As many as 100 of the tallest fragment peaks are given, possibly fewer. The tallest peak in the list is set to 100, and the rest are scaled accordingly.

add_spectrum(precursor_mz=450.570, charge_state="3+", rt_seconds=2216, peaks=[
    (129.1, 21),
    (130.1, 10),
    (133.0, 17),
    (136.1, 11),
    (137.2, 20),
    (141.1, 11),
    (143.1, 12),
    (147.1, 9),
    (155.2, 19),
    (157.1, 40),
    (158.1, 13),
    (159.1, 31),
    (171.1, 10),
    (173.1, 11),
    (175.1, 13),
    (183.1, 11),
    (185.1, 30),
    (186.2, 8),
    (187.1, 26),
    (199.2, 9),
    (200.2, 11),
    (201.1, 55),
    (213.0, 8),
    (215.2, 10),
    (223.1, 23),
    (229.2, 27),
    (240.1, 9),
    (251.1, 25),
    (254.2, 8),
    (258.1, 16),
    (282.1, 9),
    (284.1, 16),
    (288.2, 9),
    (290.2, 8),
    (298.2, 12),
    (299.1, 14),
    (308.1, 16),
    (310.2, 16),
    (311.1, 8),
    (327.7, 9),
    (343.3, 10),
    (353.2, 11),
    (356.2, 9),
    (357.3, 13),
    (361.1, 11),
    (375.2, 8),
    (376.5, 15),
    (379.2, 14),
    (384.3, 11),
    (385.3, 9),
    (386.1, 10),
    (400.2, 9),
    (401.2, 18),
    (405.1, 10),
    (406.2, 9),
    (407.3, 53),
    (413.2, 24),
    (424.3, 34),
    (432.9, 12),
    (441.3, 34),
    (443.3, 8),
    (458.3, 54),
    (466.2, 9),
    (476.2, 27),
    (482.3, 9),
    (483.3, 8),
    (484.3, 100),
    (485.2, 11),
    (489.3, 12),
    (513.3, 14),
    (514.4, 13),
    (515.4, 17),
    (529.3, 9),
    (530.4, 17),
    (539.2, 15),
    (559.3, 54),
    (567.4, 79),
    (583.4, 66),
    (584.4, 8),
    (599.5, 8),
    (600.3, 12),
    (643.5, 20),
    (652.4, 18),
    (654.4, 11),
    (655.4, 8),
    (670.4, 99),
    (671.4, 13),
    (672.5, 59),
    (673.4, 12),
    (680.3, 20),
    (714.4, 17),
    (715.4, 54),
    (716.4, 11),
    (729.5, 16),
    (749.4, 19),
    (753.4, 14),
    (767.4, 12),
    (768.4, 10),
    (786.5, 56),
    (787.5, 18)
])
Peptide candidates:
1) HIGVC(cam)ISVANNR(+10)	0.50
2) HLGVC(cam)ISVANNR(+10)	0.50
I/L variants: identical fragment masses.
Fragment annotation, taking the likeliest candidate:
484.3 y4
670.4 y6
567.4 b5
583.4 y5
407.3 b4
185.1 y1
251.1 b2
413.2 y3
223.1 a2
680.3 b6
308.1 b3
299.1 y2
671.4 y6 isotope
767.4 b7
485.2 y4 isotope
384.3 b7^2+
290.2 b3-H2O
584.4 y5 isotope

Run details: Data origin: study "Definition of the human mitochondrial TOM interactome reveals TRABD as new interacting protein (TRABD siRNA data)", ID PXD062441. Sampled organism(s): Homo sapiens. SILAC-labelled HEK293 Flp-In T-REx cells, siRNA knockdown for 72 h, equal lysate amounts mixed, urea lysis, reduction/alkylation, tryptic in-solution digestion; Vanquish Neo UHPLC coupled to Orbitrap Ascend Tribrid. Conditions of this sample: strain: HEK293 Flp-In T-REx; material: whole cell lysate; medium: SILAC DMEM high glucose with 10% dialyzed FBS; time: 72 h after siRNA transfection; silac mix: TRABD siRNA versus non-targeting siRNA. Digestion enzyme: trypsin. Instrument: Orbitrap Ascend; fragmentation: HCD. Low-resolution MS/MS; allow 0.5 m/z on fragment masses.